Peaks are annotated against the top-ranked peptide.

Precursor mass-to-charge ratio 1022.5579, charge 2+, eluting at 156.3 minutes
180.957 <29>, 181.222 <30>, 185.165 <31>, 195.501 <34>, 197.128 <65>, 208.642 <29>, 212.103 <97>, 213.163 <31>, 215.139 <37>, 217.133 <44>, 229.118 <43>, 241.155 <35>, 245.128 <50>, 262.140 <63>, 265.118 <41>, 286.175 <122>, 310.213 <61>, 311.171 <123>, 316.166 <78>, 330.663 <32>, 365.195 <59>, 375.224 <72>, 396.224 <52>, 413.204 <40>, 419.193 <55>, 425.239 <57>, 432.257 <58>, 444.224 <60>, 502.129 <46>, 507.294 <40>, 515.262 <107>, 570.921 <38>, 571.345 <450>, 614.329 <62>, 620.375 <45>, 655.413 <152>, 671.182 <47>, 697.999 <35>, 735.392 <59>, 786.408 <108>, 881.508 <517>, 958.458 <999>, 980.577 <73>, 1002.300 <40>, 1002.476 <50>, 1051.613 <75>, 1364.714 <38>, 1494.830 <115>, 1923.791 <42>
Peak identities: {"262.140": "y2", "375.224": "y3", "571.345": "y5", "881.508": "y8", "980.577": "y9", "1051.613": "y10", "1494.830": "y14", "286.175": "b3", "310.213": "PVI internal", "311.171": "VPN internal", "316.166": "PFA internal", "396.224": "QAVP internal", "425.239": "PVID internal", "444.224": "PFAQ internal", "507.294": "PNVPV internal", "515.262": "PFAQA internal", "614.329": "PFAQAV internal", "620.375": "PNVPVI internal"}
Sequences that fit: {"TAIYTPFAQAVPNVPVIDK": "90%"}
Molecular formula: C96H150N22O27 | Calculated monoisotopic mass: 2043.1041 Da | Precursor error: -1.4 ppm | Share of listed intensity explained: 47% | Bond coverage: 8 of 18 | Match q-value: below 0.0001 | Protein match: Heterodisulfide reductase, subunit A (hdrA-2, Q8KD11) | Species: Chlorobaculum tepidum | Neutral mass: 2043.101 Da | Order not shown by the fragments: T1-I3, Y4-T5, P6-Q9, P12-V14, P15-V16, D18-K19

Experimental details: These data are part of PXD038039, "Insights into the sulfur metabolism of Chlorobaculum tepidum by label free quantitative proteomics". Sample from Chlorobaculum tepidum TLS. Digestion protease: trypsin. Dissociation method: HCD.